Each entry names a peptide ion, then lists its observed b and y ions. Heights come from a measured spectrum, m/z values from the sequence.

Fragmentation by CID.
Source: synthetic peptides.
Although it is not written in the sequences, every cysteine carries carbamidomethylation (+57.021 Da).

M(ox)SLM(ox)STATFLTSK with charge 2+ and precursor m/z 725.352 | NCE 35
```
> 234.145/0.08 "y2"
> 235.075/0.16 "b2"
> 335.193/0.31 "y3"
> 348.159/0.38 "b3"
> 384.219/0.01 "y7 2+"
> 448.277/0.27 "y4"
> 478.258/0.02 "y9 2+"
> 495.194/0.38 "b4"
> 551.776/0.07 "y10 2+"
> 582.226/0.09 "b5"
> 595.345/0.32 "y5"
> 608.318/0.35 "y11 2+"
> 683.274/0.21 "b6"
> 696.393/0.51 "y6"
> 754.311/0.07 "b7"
> 767.430/0.45 "y7"
> 855.359/0.08 "b8"
> 868.477/0.38 "y8"
> 955.509/1.00 "y9"
> 1002.427/0.07 "b9"
> 1102.545/0.87 "y10"
> 1115.511/0.13 "b10"
> 1215.629/0.23 "y11"
> 1216.559/0.18 "b11"
> 1302.661/0.05 "y12"
> 1303.591/0.04 "b12"
```

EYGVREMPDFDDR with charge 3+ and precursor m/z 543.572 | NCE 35
```
> 175.119/0.02 "y1"
> 203.090/0.01 "y3 2+"
> 276.624/0.03 "y4 2+"
> 290.146/0.05 "y2"
> 293.113/0.01 "b2"
> 303.156/0.01 "b5 2+"
> 334.138/0.01 "y5 2+"
> 350.135/0.01 "b3"
> 367.677/0.01 "b6 2+"
> 382.664/1.00 "y6 2+"
> 405.173/0.05 "y3"
> 433.197/0.06 "b7 2+"
> 448.184/0.04 "y7 2+"
> 481.724/0.03 "b8 2+"
> 512.706/0.06 "y8 2+"
> 539.237/0.01 "b9 2+"
> 552.241/0.07 "y4"
> 590.756/0.15 "y9 2+"
> 605.304/0.02 "b5"
> 612.771/0.01 "b10 2+"
> 640.290/0.03 "y10 2+"
> 667.268/0.08 "y5"
> 668.801/0.14 "y11 2+"
> 670.285/0.07 "b11 2+"
> 734.347/0.01 "b6"
> 750.333/0.01 "y12 2+"
> 764.321/0.84 "y6"
> 865.387/0.03 "b7"
> 895.361/0.01 "y7"
> 1024.404/0.01 "y8"
```

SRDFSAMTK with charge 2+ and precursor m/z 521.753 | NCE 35
```
> 147.113/0.01 "y1"
> 244.140/0.07 "b2"
> 248.160/0.26 "y2"
> 253.622/0.01 "b4 2+"
> 269.139/0.01 "y5 2+"
> 297.138/0.01 "b5 2+"
> 342.673/0.03 "y6 2+"
> 359.167/0.17 "b3"
> 379.201/0.13 "y3"
> 398.176/0.03 "b7 2+"
> 448.700/0.15 "b8 2+"
> 450.238/0.09 "y4"
> 478.237/0.04 "y8 2+"
> 506.236/0.16 "b4"
> 537.270/0.07 "y5"
> 593.268/0.06 "b5"
> 664.305/0.36 "b6"
> 684.339/0.17 "y6"
> 795.345/1.00 "b7"
> 799.365/0.20 "y7"
> 896.393/0.65 "b8"
> 955.467/0.01 "y8"
```

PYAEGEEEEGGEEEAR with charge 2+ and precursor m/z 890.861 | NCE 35
```
> 261.123/0.10 "b2"
> 332.160/0.17 "b3"
> 375.199/0.06 "y3"
> 438.688/0.01 "y8 2+"
> 461.203/0.29 "b4"
> 503.210/0.10 "y9 2+"
> 504.241/0.36 "y4"
> 518.225/0.05 "b5"
> 632.252/0.21 "y11 2+"
> 633.284/0.12 "y5"
> 647.267/0.27 "b6"
> 660.763/0.06 "y12 2+"
> 690.305/0.34 "y6"
> 725.284/0.08 "y13 2+"
> 747.327/1.00 "y7"
> 760.803/0.30 "y14 2+"
> 776.310/0.29 "b7"
> 842.334/0.23 "y15 2+"
> 876.369/0.58 "y8"
> 905.352/0.16 "b8"
> 1005.412/0.57 "y9"
> 1034.395/0.37 "b9"
> 1091.416/0.07 "b10"
> 1134.455/0.63 "y10"
> 1148.438/0.06 "b11"
> 1263.497/0.18 "y11"
> 1277.480/0.09 "b12"
> 1320.519/0.96 "y12"
> 1406.523/0.09 "b13"
> 1449.561/0.49 "y13"
> 1520.598/0.47 "y14"
> 1535.566/0.13 "b14"
> 1606.603/0.07 "b15"
> 1683.662/0.03 "y15"
```

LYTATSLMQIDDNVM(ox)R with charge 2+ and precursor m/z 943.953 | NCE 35
```
> 277.155/0.01 "b2"
> 322.154/0.08 "y2"
> 378.202/0.03 "b3"
> 421.223/0.06 "y3"
> 449.239/0.02 "b4"
> 535.266/0.15 "y4"
> 550.287/0.05 "b5"
> 569.255/0.02 "y9 2+"
> 625.797/0.01 "y10 2+"
> 637.319/0.06 "b6"
> 650.293/0.29 "y5"
> 719.837/0.02 "y12 2+"
> 750.403/0.17 "b7"
> 765.320/1.00 "y6"
> 878.404/0.53 "y7"
> 881.444/0.17 "b8"
> 1006.462/0.68 "y8"
> 1009.502/0.18 "b9"
> 1122.586/0.37 "b10"
> 1137.503/0.84 "y9"
> 1237.613/0.13 "b11"
> 1250.587/0.22 "y10"
> 1337.619/0.29 "y11"
> 1352.640/0.09 "b12"
> 1438.667/0.14 "y12"
> 1466.683/0.07 "b13"
> 1509.704/0.05 "y13"
> 1565.752/0.10 "b14"
> 1610.751/0.01 "y14"
> 1712.787/0.06 "b15"
> 1773.815/0.01 "y15"
```

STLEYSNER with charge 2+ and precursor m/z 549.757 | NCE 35
```
> 175.119/0.02 "y1"
> 189.087/0.07 "b2"
> 253.122/0.01 "y4 2+"
> 302.171/0.05 "b3"
> 304.162/0.05 "y2"
> 334.654/0.01 "y5 2+"
> 399.175/0.01 "y6 2+"
> 418.204/0.16 "y3"
> 431.214/0.38 "b4"
> 455.717/0.73 "y7 2+"
> 505.237/0.49 "y4"
> 506.241/0.10 "y8 2+"
> 594.277/0.17 "b5"
> 668.300/1.00 "y5"
> 681.309/0.07 "b6"
> 795.352/0.02 "b7"
> 797.342/0.64 "y6"
> 910.427/0.48 "y7"
> 924.395/0.02 "b8"
> 1011.474/0.01 "y8"
```

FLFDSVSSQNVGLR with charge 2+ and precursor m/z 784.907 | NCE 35
```
> 261.160/0.05 "b2"
> 288.203/0.03 "y2"
> 345.224/0.28 "y3"
> 387.217/0.01 "y7 2+"
> 408.228/0.03 "b3"
> 444.293/0.09 "y4"
> 480.267/0.01 "y9 2+"
> 523.255/0.10 "b4"
> 558.336/0.19 "y5"
> 610.287/0.06 "b5"
> 654.831/0.23 "y12 2+"
> 686.394/0.16 "y6"
> 709.356/0.19 "b6"
> 711.373/0.02 "y13 2+"
> 773.426/0.33 "y7"
> 796.388/0.03 "b7"
> 860.458/1.00 "y8"
> 883.420/0.03 "b8"
> 959.527/0.17 "y9"
> 1011.478/0.05 "b9"
> 1046.559/0.17 "y10"
> 1125.521/0.04 "b10"
> 1161.586/0.14 "y11"
> 1224.589/0.19 "b11"
> 1281.611/0.02 "b12"
> 1308.654/0.09 "y12"
> 1394.695/0.06 "b13"
> 1421.738/0.01 "y13"
```

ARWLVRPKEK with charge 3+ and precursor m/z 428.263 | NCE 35
```
> 147.113/0.09 "y1"
> 202.629/0.01 "y3 2+"
> 207.616/0.01 "b3 2+"
> 228.146/0.04 "b2"
> 251.155/0.01 "y4 2+"
> 264.158/0.01 "b4 2+"
> 276.155/0.02 "y2"
> 313.692/0.01 "b5 2+"
> 329.206/0.01 "y5 2+"
> 391.743/0.17 "b6 2+"
> 414.225/0.05 "b3"
> 435.282/0.01 "y7 2+"
> 440.269/0.01 "b7 2+"
> 501.303/0.04 "y4"
> 504.317/0.97 "b8 2+"
> 527.309/0.06 "b4"
> 528.322/0.13 "y8 2+"
> 568.838/1.00 "b9 2+"
> 606.372/0.01 "y9 2+"
> 626.377/0.03 "b5"
> 657.404/0.01 "y5"
> 756.473/0.01 "y6"
> 782.478/0.02 "b6"
> 869.557/0.01 "y7"
> 879.531/0.01 "b7"
> 1007.626/0.01 "b8"
```

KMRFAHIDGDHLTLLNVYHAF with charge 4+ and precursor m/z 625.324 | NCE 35
```
> 188.442/0.01 "b4 3+"
> 212.121/0.01 "b5 3+"
> 237.123/0.06 "y2"
> 257.808/0.02 "b6 3+"
> 260.143/0.01 "b2"
> 269.126/0.01 "y4 2+"
> 282.160/0.02 "b4 2+"
> 295.502/0.02 "b7 3+"
> 317.678/0.01 "b5 2+"
> 318.661/0.01 "y5 2+"
> 352.852/0.01 "b9 3+"
> 374.182/0.13 "y3"
> 386.208/0.21 "b6 2+"
> 391.194/0.04 "b10 3+"
> 416.244/0.01 "b3"
> 432.224/0.06 "y7 2+"
> 436.880/0.30 "b11 3+"
> 442.750/0.24 "b7 2+"
> 443.243/0.24 "y11 3+"
> 474.575/0.44 "b12 3+"
> 488.766/0.04 "y8 2+"
> 500.263/0.11 "b8 2+"
> 500.593/0.11 "y13 3+"
> 528.774/0.29 "b9 2+"
> 537.246/0.52 "y4"
> 538.935/0.08 "y14 3+"
> 539.290/0.08 "y9 2+"
> 545.952/0.78 "b14 3+"
> 563.312/0.05 "b4"
> 576.630/0.08 "y15 3+"
> 583.647/0.61 "b15 3+"
> 586.287/0.25 "b10 2+"
> 634.349/0.04 "b5"
> 636.314/0.17 "y5"
> 654.684/1.00 "b17 3+"
> 654.817/1.00 "b11 2+"
> 664.362/0.06 "y11 2+"
> 695.018/0.05 "y18 3+"
> 711.359/0.36 "b12 2+"
> 750.357/0.93 "y6"
> 750.386/0.93 "y13 2+"
> 754.725/0.28 "b19 3+"
> 761.883/0.29 "b13 2+"
> 771.408/0.07 "b6"
> 778.404/0.30 "b20 3+"
> 790.732/0.24 "y20 3+"
> 807.899/0.11 "y14 2+"
> 818.425/0.41 "b14 2+"
> 863.441/0.45 "y7"
> 864.441/0.37 "y15 2+"
> 884.492/0.02 "b7"
> 931.988/0.32 "b16 2+"
> 932.971/0.11 "y16 2+"
> 968.489/0.01 "y17 2+"
> 976.525/0.21 "y8"
> 981.523/0.13 "b17 2+"
> 999.519/0.03 "b8"
> 1056.541/0.01 "b9"
> 1063.054/0.04 "b18 2+"
> 1077.573/0.25 "y9"
> 1131.584/0.01 "b19 2+"
> 1171.568/0.01 "b10"
> 1190.657/0.01 "y10"
```

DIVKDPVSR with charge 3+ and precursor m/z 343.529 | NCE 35
```
> 131.579/0.01 "y2 2+"
> 175.119/0.01 "y1"
> 181.113/0.01 "y3 2+"
> 228.644/0.01 "b4 2+"
> 229.118/0.13 "b2"
> 262.151/0.08 "y2"
> 286.158/0.01 "b5 2+"
> 287.153/0.01 "y5 2+"
> 328.187/0.01 "b3"
> 334.684/0.02 "b6 2+"
> 351.201/0.03 "y6 2+"
> 361.219/0.03 "y3"
> 384.219/0.04 "b7 2+"
> 400.735/1.00 "y7 2+"
> 427.735/0.01 "b8 2+"
> 456.282/0.01 "b4"
> 457.277/0.01 "y8 2+"
> 458.272/0.01 "y4"
> 571.309/0.01 "b5"
> 573.299/0.01 "y5"
> 668.361/0.02 "b6"
> 701.394/0.01 "y6"
> 767.430/0.01 "b7"
```

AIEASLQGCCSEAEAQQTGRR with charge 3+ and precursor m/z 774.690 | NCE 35
```
> 245.148/0.01 "y4 2+"
> 309.178/0.01 "y5 2+"
> 314.171/0.04 "b3"
> 331.220/0.01 "y2"
> 373.207/0.01 "y6 2+"
> 385.208/0.04 "b4"
> 388.242/0.01 "y3"
> 408.725/0.01 "y7 2+"
> 472.240/0.05 "b5"
> 473.247/0.02 "y8 2+"
> 489.289/0.01 "y4"
> 508.765/0.01 "y9 2+"
> 573.286/0.01 "y10 2+"
> 585.324/0.07 "b6"
> 616.803/0.01 "y11 2+"
> 617.348/0.02 "y5"
> 713.383/0.27 "b7"
> 745.406/0.01 "y6"
> 805.344/1.00 "y14 2+"
> 816.443/0.01 "y7"
> 869.373/0.67 "y15 2+"
> 925.915/0.32 "y16 2+"
> 930.435/0.01 "b9"
> 945.486/0.01 "y8"
> 969.431/0.45 "y17 2+"
> 1004.950/0.36 "y18 2+"
> 1016.523/0.01 "y9"
> 1069.471/0.35 "y19 2+"
> 1074.476/0.01 "b20 2+"
> 1090.466/0.01 "b10"
> 1126.013/0.01 "y20 2+"
> 1145.566/0.01 "y10"
> 1177.498/0.01 "b11"
> 1306.540/0.01 "b12"
> 1377.577/0.01 "b13"
> 1392.628/0.01 "y12"
> 1506.620/0.01 "b14"
> 1577.657/0.01 "b15"
> 1705.716/0.01 "b16"
```

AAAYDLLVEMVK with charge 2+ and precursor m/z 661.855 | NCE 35
```
> 214.119/0.07 "b3"
> 246.181/0.05 "y2"
> 359.712/0.01 "y6 2+"
> 377.182/0.31 "b4"
> 377.222/0.31 "y3"
> 416.254/0.01 "y7 2+"
> 492.209/0.14 "b5"
> 506.264/0.77 "y4"
> 555.299/0.08 "y9 2+"
> 590.818/0.18 "y10 2+"
> 605.293/0.94 "b6"
> 605.333/0.94 "y5"
> 626.336/0.04 "y11 2+"
> 718.377/0.89 "b7"
> 718.417/0.89 "y6"
> 817.445/0.54 "b8"
> 831.501/0.35 "y7"
> 946.488/1.00 "b9"
> 946.528/1.00 "y8"
> 1077.529/0.14 "b10"
> 1109.591/0.42 "y9"
> 1176.597/0.38 "b11"
> 1180.628/0.34 "y10"
> 1251.665/0.01 "y11"
```

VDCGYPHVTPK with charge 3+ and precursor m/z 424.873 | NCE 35
```
> 147.113/0.01 "y1"
> 173.110/0.01 "y3 2+"
> 215.103/0.21 "b2"
> 222.644/0.01 "y4 2+"
> 244.166/0.04 "y2"
> 291.174/0.04 "y5 2+"
> 339.700/0.16 "y6 2+"
> 345.213/0.06 "y3"
> 375.133/0.09 "b3"
> 415.169/0.05 "b7 2+"
> 421.232/0.01 "y7 2+"
> 432.155/0.01 "b4"
> 444.282/0.03 "y4"
> 449.743/0.22 "y8 2+"
> 464.703/0.01 "b8 2+"
> 515.227/0.01 "b9 2+"
> 529.758/1.00 "y9 2+"
> 563.753/0.01 "b10 2+"
> 581.341/0.02 "y5"
> 587.271/0.74 "y10 2+"
> 595.218/0.01 "b5"
> 678.393/0.17 "y6"
> 692.271/0.01 "b6"
> 829.330/0.02 "b7"
> 841.457/0.01 "y7"
> 898.478/0.02 "y8"
> 1029.446/0.01 "b9"
```

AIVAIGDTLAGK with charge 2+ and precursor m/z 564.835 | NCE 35
```
> 185.128/0.06 "b2"
> 204.134/0.07 "y2"
> 275.171/0.09 "y3"
> 284.197/0.15 "b3"
> 302.669/0.01 "y6 2+"
> 331.179/0.01 "y7 2+"
> 355.234/0.30 "b4"
> 387.721/0.01 "y8 2+"
> 388.255/0.05 "y4"
> 423.240/0.02 "y9 2+"
> 468.318/0.59 "b5"
> 472.774/0.29 "y10 2+"
> 489.303/0.04 "y5"
> 525.340/0.10 "b6"
> 529.316/0.01 "y11 2+"
> 604.330/0.13 "y6"
> 640.366/0.02 "b7"
> 661.352/1.00 "y7"
> 741.414/0.04 "b8"
> 774.436/0.32 "y8"
> 845.473/0.35 "y9"
> 854.498/0.09 "b9"
> 925.535/0.17 "b10"
> 944.541/0.26 "y10"
> 982.557/0.02 "b11"
```